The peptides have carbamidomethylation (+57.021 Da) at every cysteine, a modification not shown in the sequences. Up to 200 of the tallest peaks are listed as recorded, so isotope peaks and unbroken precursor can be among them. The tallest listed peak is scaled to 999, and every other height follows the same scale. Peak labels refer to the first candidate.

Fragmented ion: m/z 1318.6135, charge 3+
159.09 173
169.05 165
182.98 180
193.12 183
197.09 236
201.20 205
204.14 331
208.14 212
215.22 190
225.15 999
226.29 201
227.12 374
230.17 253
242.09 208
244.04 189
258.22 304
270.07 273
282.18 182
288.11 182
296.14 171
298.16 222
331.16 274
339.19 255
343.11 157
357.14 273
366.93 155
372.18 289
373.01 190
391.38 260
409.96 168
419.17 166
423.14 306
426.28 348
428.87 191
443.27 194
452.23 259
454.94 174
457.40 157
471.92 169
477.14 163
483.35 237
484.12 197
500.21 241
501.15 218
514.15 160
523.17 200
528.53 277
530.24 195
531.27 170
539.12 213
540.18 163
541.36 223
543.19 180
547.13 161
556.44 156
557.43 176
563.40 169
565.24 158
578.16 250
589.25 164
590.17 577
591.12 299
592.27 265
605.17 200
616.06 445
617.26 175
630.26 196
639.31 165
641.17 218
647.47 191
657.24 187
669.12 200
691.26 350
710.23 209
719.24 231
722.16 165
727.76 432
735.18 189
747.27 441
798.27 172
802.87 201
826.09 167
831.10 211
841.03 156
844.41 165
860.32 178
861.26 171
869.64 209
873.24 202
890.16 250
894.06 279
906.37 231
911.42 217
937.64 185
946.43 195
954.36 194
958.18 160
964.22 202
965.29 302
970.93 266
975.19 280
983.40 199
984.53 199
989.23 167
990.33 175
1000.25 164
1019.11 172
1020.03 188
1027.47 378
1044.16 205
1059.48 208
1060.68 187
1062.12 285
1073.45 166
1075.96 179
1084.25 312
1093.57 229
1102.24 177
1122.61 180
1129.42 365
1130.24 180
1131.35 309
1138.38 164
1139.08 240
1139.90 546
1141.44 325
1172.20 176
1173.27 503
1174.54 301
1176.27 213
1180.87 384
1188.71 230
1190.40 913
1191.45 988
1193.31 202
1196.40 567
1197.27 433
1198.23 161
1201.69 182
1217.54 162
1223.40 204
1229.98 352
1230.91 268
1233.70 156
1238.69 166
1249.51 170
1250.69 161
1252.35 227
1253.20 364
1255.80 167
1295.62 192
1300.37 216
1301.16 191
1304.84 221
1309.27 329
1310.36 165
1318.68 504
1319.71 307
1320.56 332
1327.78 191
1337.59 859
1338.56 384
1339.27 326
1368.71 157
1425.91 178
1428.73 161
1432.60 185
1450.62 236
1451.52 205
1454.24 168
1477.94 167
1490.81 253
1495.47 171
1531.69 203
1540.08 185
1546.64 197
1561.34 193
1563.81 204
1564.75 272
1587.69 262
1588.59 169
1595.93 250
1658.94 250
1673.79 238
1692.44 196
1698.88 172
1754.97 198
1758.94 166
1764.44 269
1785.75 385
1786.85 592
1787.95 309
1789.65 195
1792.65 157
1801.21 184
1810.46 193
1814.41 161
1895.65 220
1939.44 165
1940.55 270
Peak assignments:
477.14 → y4
578.16 → y5
691.26 → y6
964.22 → y9
1093.57 → y10
1190.40 → y11
1337.59 → y12
1450.62 → y13
1563.81 → y14
1141.44 → y20(2+)
225.15 → b2
372.18 → b3
616.06 → b5
747.27 → b6
860.32 → b7
975.19 → b8
1138.38 → b9
1019.11 → b16(2+)
1139.90 → b18(2+)
1196.40 → b19(2+)
1309.27 → b21(2+)
1792.65 → b14-H2O
197.09 → a2
1338.56 → y12 isotope
1451.52 → y13 isotope
Proposed peptide: SHFEDMIDYFCDIHEPLQLLIFPEGTDLTENSK, probability 99%
Cleavages seen: 19 of 32
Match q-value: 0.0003
Measured neutral mass: 3952.819 Da
Order taken from the database: S1-H2, E4-D5, F10-I13, H14-P16, L17-Q18, G25-D27, E30-K33

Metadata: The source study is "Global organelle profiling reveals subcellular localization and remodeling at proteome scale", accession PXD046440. Species listed for the study: Homo sapiens and Human coronavirus OC43. The sample: strain: HEK293; material: cells. Enzymatic digestion was performed using trypsin. Spectra from Orbitrap Fusion Lumos, fragmentation method HCD. Fragment tolerance: 0.5 m/z.